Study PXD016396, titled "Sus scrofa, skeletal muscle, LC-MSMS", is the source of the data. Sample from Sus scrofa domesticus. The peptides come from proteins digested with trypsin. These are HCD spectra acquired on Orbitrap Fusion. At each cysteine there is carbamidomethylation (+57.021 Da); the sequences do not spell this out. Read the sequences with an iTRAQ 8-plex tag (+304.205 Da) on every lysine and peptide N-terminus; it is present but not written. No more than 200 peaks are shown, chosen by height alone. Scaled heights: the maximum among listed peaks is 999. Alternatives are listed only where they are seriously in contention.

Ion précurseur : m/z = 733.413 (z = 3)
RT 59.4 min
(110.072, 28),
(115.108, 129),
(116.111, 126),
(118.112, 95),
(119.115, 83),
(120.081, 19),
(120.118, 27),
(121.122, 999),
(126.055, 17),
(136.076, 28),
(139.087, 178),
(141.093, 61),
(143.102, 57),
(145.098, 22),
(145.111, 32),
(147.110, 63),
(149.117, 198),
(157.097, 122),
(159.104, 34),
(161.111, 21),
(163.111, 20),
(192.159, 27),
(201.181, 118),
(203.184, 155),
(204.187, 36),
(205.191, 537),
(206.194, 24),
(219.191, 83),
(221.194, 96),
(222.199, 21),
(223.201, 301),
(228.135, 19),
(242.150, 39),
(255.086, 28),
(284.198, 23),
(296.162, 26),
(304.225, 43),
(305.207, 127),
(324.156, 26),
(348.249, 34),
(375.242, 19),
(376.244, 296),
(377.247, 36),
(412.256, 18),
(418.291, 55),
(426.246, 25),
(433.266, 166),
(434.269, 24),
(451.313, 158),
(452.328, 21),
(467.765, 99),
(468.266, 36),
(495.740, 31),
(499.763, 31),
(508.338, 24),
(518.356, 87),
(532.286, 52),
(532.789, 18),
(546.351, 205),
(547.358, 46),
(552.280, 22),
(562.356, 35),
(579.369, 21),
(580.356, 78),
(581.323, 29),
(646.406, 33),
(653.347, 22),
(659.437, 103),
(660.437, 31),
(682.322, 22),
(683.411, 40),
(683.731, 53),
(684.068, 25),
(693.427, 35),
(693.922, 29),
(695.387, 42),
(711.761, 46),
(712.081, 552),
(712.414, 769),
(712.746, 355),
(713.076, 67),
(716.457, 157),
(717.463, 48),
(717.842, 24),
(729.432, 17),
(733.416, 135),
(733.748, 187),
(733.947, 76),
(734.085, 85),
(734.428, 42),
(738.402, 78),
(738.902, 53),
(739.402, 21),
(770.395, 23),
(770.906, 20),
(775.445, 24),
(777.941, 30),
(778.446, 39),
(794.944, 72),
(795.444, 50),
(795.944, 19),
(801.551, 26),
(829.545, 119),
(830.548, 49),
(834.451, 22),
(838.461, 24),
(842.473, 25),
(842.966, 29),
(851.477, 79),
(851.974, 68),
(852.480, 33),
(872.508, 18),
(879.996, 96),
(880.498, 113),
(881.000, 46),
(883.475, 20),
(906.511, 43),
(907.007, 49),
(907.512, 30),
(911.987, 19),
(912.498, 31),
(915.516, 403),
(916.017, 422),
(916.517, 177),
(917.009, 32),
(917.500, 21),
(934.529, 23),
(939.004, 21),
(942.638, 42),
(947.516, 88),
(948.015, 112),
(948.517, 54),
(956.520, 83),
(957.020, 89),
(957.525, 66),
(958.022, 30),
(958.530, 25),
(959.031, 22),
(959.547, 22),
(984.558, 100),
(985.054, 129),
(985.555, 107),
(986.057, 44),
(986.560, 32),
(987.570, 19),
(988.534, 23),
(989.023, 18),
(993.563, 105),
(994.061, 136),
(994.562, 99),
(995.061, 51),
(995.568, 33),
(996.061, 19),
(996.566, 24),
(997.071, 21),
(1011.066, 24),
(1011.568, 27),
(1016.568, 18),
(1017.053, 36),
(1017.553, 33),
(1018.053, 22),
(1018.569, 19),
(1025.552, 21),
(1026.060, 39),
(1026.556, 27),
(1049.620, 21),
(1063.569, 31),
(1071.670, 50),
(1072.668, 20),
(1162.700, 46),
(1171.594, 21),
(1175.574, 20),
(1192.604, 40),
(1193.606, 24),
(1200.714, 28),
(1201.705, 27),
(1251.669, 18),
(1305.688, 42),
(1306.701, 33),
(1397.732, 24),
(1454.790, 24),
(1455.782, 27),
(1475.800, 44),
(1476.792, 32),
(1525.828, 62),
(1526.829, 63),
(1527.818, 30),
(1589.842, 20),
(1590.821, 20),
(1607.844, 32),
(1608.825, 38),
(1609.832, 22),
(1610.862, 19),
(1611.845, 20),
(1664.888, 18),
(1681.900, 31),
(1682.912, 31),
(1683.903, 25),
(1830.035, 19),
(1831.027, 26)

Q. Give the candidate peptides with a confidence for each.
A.
  AGLLGLLEEM[Oxidation]RDEK (confidence 99%)

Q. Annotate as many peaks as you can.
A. reporter ion (115.108); reporter ion (116.111); reporter ion (118.112); reporter ion (119.115); reporter ion (120.118); reporter ion (121.122); a1 (348.249); b1 (376.244); b1 isotope (377.247); y4++ (426.246); b2 (433.266); b2 isotope (434.269); y1 (451.313); y5-CH4SO++ (467.765); y5-CH4SO++ isotope (468.266); y5++ (499.763); a3 (518.356); b3 (546.351); b3 isotope (547.358); y2-H2O (562.356); y2 (580.356); b4 (659.437); b4 isotope (660.437); y3 (695.387); precursor-CH4SO+++ (712.081); precursor-CH4SO+++ isotope (712.414); precursor-CH4SO+++ 2nd isotope (712.746); precursor-CH4SO+++ 3rd isotope (713.076); b5 (716.457); b5 isotope (717.463); precursor+++ (733.416); precursor+++ isotope (733.748); precursor+++ 2nd isotope (734.085); y10-CH4SO++ (738.402); y10-CH4SO++ isotope (738.902); y10-CH4SO++ 2nd isotope (739.402); y10++ (770.395); a6 (801.551); b6 (829.545); b6 isotope (830.548); y4-NH3 (834.451); y4 (851.477); y4 isotope (852.480); y13-CH4SO++ (879.996); y13-CH4SO++ isotope (880.498); y13-CH4SO++ 2nd isotope (881.000); y12++ (883.475); y13++ (911.987); b7 (942.638); y6-CH4SO (1063.569); b8 (1071.670); b8 isotope (1072.668); y7-CH4SO (1192.604); y7-CH4SO isotope (1193.606); b9 (1200.714); y8-CH4SO (1305.688); y8-CH4SO isotope (1306.701); y10-CH4SO (1475.800); y10-CH4SO isotope (1476.792); b13-CH4SO (1683.903)